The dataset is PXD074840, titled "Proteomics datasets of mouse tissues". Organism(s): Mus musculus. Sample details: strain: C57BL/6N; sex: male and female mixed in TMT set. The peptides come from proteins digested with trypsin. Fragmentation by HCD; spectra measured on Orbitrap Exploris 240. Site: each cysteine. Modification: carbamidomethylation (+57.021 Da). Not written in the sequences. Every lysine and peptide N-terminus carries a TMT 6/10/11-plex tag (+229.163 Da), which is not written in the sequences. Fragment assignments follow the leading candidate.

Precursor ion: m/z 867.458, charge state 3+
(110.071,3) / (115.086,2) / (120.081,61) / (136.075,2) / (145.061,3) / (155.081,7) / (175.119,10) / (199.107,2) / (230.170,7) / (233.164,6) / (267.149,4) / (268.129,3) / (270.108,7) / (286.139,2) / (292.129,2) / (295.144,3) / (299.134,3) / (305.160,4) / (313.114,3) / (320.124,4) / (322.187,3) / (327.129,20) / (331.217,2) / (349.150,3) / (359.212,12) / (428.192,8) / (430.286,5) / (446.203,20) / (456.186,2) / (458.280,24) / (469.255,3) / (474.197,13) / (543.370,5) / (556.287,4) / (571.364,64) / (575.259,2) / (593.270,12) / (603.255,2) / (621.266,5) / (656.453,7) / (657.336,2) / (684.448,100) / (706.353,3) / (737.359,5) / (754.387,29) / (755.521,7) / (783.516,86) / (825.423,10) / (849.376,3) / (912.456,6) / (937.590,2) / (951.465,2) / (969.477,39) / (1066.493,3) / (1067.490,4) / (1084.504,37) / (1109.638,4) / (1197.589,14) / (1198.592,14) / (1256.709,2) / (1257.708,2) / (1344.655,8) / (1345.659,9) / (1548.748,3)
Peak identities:
y1 175.119
y2 322.187
y3 469.255
y4 556.287
y5 657.336
y6 754.387
y7 825.423
y8 912.456
y9 969.477
y10 1084.504
y11 1197.589
y12 1344.655
y14 1548.748
b1 359.212
b2 458.280
b3 571.364
b4 684.448
b5 783.516
b7 937.590
b9 1109.638
b10 1256.709
y2-NH3 305.160
y6-NH3 737.359
y9-H2O 951.465
y10-H2O 1066.493
a1 331.217
a2 430.286
a3 543.370
a4 656.453
a5 755.521
GS internal 145.061
PG internal 155.081
PT internal 199.107
FF-CO internal 267.149
PGN(deam) internal 270.108
IDG internal 286.139
FF internal 295.144
N(deam)GF internal 320.124
PGN(deam)G internal 327.129
PGN(deam)GF internal 474.197
PGN(deam)GFF internal 621.266
imm F 120.081
tag ion 230.170
y10-H2O isotope 1067.490
y11 isotope 1198.592
b10 isotope 1257.708
y12 isotope 1345.659
Top hit: EVLLVPGN(deam)GFFIDGSAPTSFFR
Reliability: near certain, 98%
Calculated mass: 2599.3525 Da
Bonds covered: 20 of 21
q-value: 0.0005
Protein: Kynurenine/alpha-aminoadipate aminotransferase, mitochondrial (Aadat, Q9WVM8)
Location: 378-399
Protein's organism: Mus musculus
Order taken from the database: P6-G7